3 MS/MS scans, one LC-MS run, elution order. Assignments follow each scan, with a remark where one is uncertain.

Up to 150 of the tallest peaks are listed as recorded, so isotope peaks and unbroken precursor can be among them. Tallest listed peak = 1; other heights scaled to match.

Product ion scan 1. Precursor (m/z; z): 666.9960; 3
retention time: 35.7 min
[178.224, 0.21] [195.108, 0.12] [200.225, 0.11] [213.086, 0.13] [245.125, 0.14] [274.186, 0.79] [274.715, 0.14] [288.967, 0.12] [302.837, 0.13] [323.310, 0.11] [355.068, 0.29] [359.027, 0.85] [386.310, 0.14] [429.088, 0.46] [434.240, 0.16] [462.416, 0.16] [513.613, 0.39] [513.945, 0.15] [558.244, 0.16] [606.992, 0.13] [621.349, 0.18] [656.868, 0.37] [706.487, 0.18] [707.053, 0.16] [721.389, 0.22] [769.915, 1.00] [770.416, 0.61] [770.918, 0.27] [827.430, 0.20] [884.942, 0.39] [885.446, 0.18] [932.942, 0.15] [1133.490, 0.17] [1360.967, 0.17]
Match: ETDDPEAIQRGDAVLDVR
Estimated confidence: 0.90
Chemical formula: C82H135N25O33 | Backbone bonds with an ion: 8 of 17
Annotated peaks: {"195.11": "y3(2+)", "213.09": "b2-H2O", "274.19": "y2", "621.35": "y11(2+)", "656.87": "y12(2+)", "721.39": "y13(2+)", "769.92": "y14(2+)", "770.42": "y14(2+)+i", "770.92": "y14(2+)+2i", "827.43": "y15(2+)", "884.94": "y16(2+)", "885.45": "y16(2+)+i"}

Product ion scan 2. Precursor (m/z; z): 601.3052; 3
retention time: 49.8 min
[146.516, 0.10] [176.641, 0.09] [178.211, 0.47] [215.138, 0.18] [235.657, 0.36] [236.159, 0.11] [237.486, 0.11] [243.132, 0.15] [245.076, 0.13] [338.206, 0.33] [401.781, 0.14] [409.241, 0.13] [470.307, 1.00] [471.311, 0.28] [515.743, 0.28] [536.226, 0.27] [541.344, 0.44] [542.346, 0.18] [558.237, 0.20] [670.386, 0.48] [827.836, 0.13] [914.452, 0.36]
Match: ELLAAQDFDEEAPVVR
Estimated confidence: 0.90
Chemical formula: C79H124N20O28 | Backbone bonds with an ion: 5 of 15 | Protein: Elongation factor Tu (tuf, A0QS98) | Residues: 158-173
Annotated peaks: {"215.14": "a2", "235.66": "y4(2+)", "236.16": "y4(2+)+i", "243.13": "b2", "245.08": "int(DE)", "338.21": "b3-H2O", "409.24": "b4-H2O", "470.31": "y4", "471.31": "y4+i", "541.34": "y5", "542.35": "y5+i", "670.39": "y6", "914.45": "y8"}

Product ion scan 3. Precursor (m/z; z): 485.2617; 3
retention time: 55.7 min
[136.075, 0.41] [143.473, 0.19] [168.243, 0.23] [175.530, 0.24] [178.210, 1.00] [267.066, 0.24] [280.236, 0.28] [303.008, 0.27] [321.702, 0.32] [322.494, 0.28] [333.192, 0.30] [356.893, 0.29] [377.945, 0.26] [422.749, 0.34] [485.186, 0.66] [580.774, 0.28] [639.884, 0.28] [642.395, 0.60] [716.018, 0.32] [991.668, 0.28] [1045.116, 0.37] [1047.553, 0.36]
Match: LYGYEVSPVLWK
Estimated confidence: 0.60
Close rivals: anything else (confidence 0.40)
Annotated peaks: {"136.08": "immonium Y", "321.70": "y5(2+)", "333.19": "y2", "642.40": "y5"}

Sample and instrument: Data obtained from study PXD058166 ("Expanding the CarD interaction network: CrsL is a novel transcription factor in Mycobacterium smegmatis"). Taxon: Mycolicibacterium smegmatis. Sample details: material: cells; genotype: ApeB-FLAG; treatment: anhydrotetracycline induction; dose: 10 ng/mL anhydrotetracycline; time: exponential phase (6 h); medium: Middlebrook 7H9 with 0.2% glycerol and 0.05% Tween 80; extract: anti-FLAG immunoprecipitation eluate. Protease for the digest: trypsin. Instrument: Orbitrap Fusion Lumos, HCD.